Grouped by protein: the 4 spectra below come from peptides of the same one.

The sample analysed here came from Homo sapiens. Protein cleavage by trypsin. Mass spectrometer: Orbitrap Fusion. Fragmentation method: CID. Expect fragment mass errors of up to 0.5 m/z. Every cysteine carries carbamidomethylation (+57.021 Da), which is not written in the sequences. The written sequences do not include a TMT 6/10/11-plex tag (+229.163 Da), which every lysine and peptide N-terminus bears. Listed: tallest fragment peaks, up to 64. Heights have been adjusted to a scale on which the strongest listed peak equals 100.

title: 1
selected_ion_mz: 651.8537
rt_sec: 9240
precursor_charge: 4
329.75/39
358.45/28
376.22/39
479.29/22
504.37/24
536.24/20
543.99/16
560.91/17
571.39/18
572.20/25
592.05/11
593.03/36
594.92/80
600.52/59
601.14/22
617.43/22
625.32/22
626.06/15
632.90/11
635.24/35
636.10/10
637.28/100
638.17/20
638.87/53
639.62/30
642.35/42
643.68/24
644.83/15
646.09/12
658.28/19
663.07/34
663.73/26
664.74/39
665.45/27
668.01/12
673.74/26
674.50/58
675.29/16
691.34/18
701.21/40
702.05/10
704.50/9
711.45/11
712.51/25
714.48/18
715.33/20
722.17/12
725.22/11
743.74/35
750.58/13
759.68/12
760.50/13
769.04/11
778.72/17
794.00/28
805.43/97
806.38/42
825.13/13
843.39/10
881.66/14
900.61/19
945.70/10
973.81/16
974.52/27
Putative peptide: WLLYPM(ox)QVELEGGQGPGQK (99%)
Peak annotations:
mz,ion
329.75,y4 2+
376.22,y1
504.37,y2
543.99,y9 2+
600.52,y10 2+
642.35,b3
658.28,y4
664.74,y11 2+
714.48,y12 2+
715.33,y5
778.72,y13 2+
805.43,b4
806.38,b4 iso1
843.39,y6
881.66,b13 2+
900.61,y7 or y15 2+
945.70,b14 2+

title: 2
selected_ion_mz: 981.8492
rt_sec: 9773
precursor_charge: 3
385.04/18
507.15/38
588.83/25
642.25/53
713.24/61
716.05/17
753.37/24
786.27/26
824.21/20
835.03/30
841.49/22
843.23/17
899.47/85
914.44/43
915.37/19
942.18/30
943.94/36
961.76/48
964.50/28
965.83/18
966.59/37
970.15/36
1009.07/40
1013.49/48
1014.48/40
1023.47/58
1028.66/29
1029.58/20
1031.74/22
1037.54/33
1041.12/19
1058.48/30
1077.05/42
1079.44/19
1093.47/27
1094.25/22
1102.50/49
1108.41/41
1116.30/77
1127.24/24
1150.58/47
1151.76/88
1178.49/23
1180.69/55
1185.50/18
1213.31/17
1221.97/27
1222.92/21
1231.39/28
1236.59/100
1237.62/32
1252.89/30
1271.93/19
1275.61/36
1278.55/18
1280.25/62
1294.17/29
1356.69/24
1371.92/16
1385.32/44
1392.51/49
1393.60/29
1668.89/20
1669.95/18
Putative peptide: QEELGGAVYVYLNQGGHWAGISPLR (99%)
Peak annotations:
mz,ion
588.83,b9 2+
642.25,y6
713.24,y7
753.37,y14 2+
786.27,b5
835.03,y15 2+
899.47,y8
914.44,b7
915.37,b7 iso1
965.83,y17 2+
1013.49,b8
1023.47,b17 2+
1079.44,y20 2+
1093.47,y10
1108.41,y21 2+
1116.30,b18 2+
1150.58,y11
1151.76,b19 2+
1236.59,b21 2+
1275.61,b10
1278.55,y12
1280.25,b22 2+
1385.32,b24 2+
1392.51,y13
1393.60,y13 iso1
1668.89,y15
1669.95,y15 iso1

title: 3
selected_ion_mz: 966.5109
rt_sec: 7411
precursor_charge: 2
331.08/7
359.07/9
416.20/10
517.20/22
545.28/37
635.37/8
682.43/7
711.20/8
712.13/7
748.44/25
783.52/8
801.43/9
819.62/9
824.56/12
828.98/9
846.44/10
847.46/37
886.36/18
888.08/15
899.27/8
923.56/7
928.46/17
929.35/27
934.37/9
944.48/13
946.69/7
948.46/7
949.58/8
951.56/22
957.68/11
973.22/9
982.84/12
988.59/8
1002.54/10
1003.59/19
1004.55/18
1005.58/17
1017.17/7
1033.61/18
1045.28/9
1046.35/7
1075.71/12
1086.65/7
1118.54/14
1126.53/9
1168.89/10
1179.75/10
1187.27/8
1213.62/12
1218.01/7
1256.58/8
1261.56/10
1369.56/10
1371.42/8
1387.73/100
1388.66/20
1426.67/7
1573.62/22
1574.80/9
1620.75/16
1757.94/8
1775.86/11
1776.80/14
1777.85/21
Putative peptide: EGEPGSLFGFSVALHR (99%)
Peak annotations:
mz,ion
331.08,a1
359.07,b1
416.20,b2
517.20,a3
545.28,b3
682.43,y6
886.36,y8
899.27,b7
957.68,precursor-H2O 2+
1033.61,y9
1387.73,y13
1388.66,y13 iso1
1573.62,y15
1574.80,y15 iso1
1620.75,b14
1757.94,b15

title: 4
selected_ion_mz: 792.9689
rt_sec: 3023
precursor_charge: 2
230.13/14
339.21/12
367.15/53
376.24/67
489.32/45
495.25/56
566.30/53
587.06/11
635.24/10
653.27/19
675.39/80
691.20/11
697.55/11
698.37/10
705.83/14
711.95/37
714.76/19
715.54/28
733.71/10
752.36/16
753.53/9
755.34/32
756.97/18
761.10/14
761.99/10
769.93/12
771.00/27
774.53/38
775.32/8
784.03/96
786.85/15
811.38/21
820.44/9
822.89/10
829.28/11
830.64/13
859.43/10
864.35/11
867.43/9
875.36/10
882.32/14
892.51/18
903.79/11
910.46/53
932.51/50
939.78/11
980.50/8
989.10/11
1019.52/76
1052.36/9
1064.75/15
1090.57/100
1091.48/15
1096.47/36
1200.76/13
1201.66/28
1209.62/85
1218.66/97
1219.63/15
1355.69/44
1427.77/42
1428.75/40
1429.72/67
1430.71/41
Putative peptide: HQASGTVWLK (99%)
Peak annotations:
mz,ion
339.21,a1
367.15,b1
376.24,y1
489.32,y2
495.25,b2
566.30,b3
635.24,b4-H2O
653.27,b4
675.39,y3
774.53,y4
784.03,precursor-H2O 2+
811.38,b6
892.51,b7-H2O
910.46,b7
932.51,y6
1019.52,y7
1090.57,y8
1091.48,y8 iso1
1096.47,b8
1201.66,y9-NH3
1209.62,b9
1218.66,y9
1219.63,y9 iso1

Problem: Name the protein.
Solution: Integrin alpha-7 (ITGA7, Q13683).

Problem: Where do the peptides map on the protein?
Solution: EGEPGSLFGFSVALHR (45-60), QEELGGAVYVYLNQGGHWAGISPLR (392-416), HQASGTVWLK (599-608), WLLYPMQVELEGGQGPGQK (918-936).

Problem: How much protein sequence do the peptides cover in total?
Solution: The peptides cover 70 of the 1181 residues, i.e. 6%.